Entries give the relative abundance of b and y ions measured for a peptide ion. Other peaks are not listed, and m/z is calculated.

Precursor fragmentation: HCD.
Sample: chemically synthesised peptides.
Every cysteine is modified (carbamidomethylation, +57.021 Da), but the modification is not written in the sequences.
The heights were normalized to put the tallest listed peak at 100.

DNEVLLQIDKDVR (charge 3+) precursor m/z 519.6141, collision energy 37
274.19;100 (y2),745.42;33 (y6),873.48;28 (y7),230.08;27 (b2),632.34;23 (y5),493.79;17 (y8^2),517.31;17 (y4),986.56;15 (y8),175.12;13 (y1),550.33;10 (y9^2)
359.12;10 (b3),437.24;7 (y7^2),389.21;6 (y3),1099.65;5 (y9),599.86;2 (y10^2),316.67;2 (y5^2),373.21;1 (y6^2),642.33;1 (b11^2),664.38;1 (y11^2)

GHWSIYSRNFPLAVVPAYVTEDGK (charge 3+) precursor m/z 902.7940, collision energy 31
979.47;100 (y9),195.09;95 (b2),765.39;54 (b13^2),381.17;32 (b3),814.92;27 (b14^2),204.13;27 (y2),549.25;25 (y5),729.87;24 (b12^2),1248.65;24 (y12),624.80;23 (b10^2)
1078.54;21 (y10),673.33;20 (b11^2),490.24;16 (y9^2),811.38;15 (y7),319.16;13 (y3),1163.61;13 (y21^2),1256.65;12 (y22^2),1177.61;12 (y11),1063.55;11 (y19^2),551.26;10 (b9^2)
147.11;9 (y1),648.32;8 (y6),1079.57;8 (b19^2),468.20;8 (b4),1101.52;8 (b9),448.20;7 (y4),882.42;6 (y8),864.45;6 (b15^2),1120.09;6 (y20^2),581.28;5 (b5)

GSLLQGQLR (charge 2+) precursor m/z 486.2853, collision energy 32
601.34;100 (y5),473.28;71 (y4),714.43;61 (y6),258.14;28 (b3),175.12;9 (y1),371.23;7 (b4),827.51;5 (y7),357.72;5 (y6^2),288.20;4 (y2),416.26;2 (y3)
145.06;2 (b2),301.17;2 (y5^2),414.26;1 (y7^2)

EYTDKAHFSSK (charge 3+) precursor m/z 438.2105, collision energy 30
510.76;100 (y9^2),460.24;43 (y8^2),402.72;42 (y7^2),468.25;40 (y4),321.18;26 (y3),676.34;23 (y6),234.14;16 (y2),147.11;16 (y1),605.30;16 (y5),583.76;14 (b10^2)
592.29;11 (y10^2),303.16;11 (y5^2),338.67;9 (y6^2),804.44;7 (y7),293.11;4 (b2),234.63;4 (y4^2),919.46;3 (y8)

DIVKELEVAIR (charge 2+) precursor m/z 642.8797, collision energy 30
829.48;100 (y7),479.29;73 (y8^2),957.57;66 (y8),229.12;63 (b2),528.82;59 (y9^2),700.44;50 (y6),587.35;25 (y5),1056.64;20 (y9),328.19;16 (b3),458.31;16 (y4)
585.32;15 (b5),175.12;12 (y1),359.24;8 (y3),698.41;7 (b6),288.20;4 (y2),456.28;4 (b4),827.45;4 (b7),997.56;3 (b9),926.52;1 (b8),1110.64;1 (b10)

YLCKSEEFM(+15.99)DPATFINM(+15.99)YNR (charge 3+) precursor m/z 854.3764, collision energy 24
826.39;100 (y6),713.30;94 (y5),621.80;91 (y10^2),973.46;71 (y7),1074.50;66 (y8),1319.53;62 (b10),1242.59;54 (y10),660.27;34 (b10^2),1057.47;29 (b8),910.40;28 (b7)
277.15;26 (b2),1357.62;21 (y11),452.23;18 (y3),1145.54;18 (y9),537.76;18 (y8^2),1204.50;18 (b9),794.84;17 (b13^2),744.31;17 (b12^2),679.31;15 (y11^2),599.26;15 (y4)
289.16;14 (y2),1142.99;13 (y18^2),437.19;13 (b3),602.75;13 (b9^2),413.70;10 (y6^2),1487.62;9 (b12),487.23;9 (y7^2),175.12;8 (y1),708.79;8 (b11^2),752.83;7 (y12^2)

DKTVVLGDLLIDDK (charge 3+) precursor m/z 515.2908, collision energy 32
490.25;100 (y4),603.33;88 (y5),716.42;81 (y6),828.45;69 (b8),543.31;69 (b5),888.47;67 (y8),377.17;59 (y3),262.14;54 (y2),147.11;46 (y1),444.25;33 (b4)
941.53;27 (b9),831.45;24 (y7),244.13;21 (b2),656.40;9 (b6),173.09;6 (b3^2),1054.61;6 (b10),1001.55;6 (y9)

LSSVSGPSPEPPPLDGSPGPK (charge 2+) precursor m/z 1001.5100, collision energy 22
1061.56;100 (y11),808.40;54 (y17^2),941.46;53 (b10),1287.66;50 (y13),764.89;43 (y16^2),736.38;36 (y15^2),1471.74;22 (y15),715.36;22 (b8),398.24;17 (y4),901.45;15 (y19^2)
542.29;14 (y6),1615.80;11 (y17),1528.76;10 (y16),964.51;9 (y10),531.28;8 (b6),531.28;8 (y11^2),857.94;7 (y18^2),1460.73;7 (b15),1374.69;6 (y14),1038.51;6 (b11)
867.46;5 (y9),1604.78;5 (b17)

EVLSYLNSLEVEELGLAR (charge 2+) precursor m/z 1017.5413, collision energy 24
1329.70;100 (y12),1015.54;79 (y9),787.43;60 (y7),1442.78;59 (y13),416.26;56 (y4),1215.66;54 (y11),886.50;50 (y8),229.12;47 (b2),1128.63;44 (y10),658.39;32 (y6)
705.38;28 (b6),342.20;28 (b3),592.30;26 (b5),246.16;25 (y2),529.35;23 (y5),1692.88;23 (y15),429.23;22 (b4),1605.85;21 (y14),903.49;16 (y16^2),906.46;15 (b8)
819.42;12 (b7),175.12;12 (y1),359.24;11 (y3),1148.58;9 (b10),1019.54;7 (b9),846.94;6 (y15^2),1247.65;6 (b11),803.43;5 (y14^2),1675.84;5 (b15),1805.96;4 (y16)
721.90;3 (y13^2),1505.74;2 (b13),1376.69;2 (b12),1618.82;2 (b14),1788.93;2 (b16),665.35;1 (y12^2),953.02;1 (y17^2)